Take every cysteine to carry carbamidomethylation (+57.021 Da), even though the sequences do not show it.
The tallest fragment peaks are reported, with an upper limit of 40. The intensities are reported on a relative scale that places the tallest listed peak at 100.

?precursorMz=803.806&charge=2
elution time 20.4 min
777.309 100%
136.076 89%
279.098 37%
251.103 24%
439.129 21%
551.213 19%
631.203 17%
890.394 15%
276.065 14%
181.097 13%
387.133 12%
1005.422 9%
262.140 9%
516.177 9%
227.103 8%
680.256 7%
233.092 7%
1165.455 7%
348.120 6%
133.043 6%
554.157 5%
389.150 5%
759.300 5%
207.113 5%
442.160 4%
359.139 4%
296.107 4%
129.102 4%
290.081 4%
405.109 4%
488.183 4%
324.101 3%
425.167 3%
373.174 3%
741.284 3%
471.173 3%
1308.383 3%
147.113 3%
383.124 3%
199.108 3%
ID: YDYCDIPECEDK [0.99]
Calculated monoisotopic mass: 1605.5963 Da | Explained intensity: 89% | Backbone bonds with an ion: 9 of 11 | Measured neutral mass: 1605.597 Da | Stretches of unproven order: Y1-D2, C9-E10
What each peak is:
  147.11 y1
  262.14 y2
  551.21 y4
  680.26 y5
  777.31 y6
  890.39 y7
  1005.42 y8
  1165.46 y9
  279.10 b2
  442.16 b3
  129.10 y1-H2O
  373.17 y3-H2O
  759.30 y6-H2O
  251.10 a2
  199.11 int. PE-CO
  227.10 int. PE
  276.07 int. CD
  290.08 int. EC
  296.11 int. YC-CO
  324.10 int. YC
  387.13 int. PEC
  389.15 int. CDI
  405.11 int. CED
  439.13 int. DYC
  516.18 int. PECE
  554.16 int. DYCD
  631.20 int. PECED
  133.04 Imm-C(cam)
  136.08 Imm-Y

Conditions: Peptides were produced with trypsin as the protease. Measurements were performed with Q Exactive as the instrument.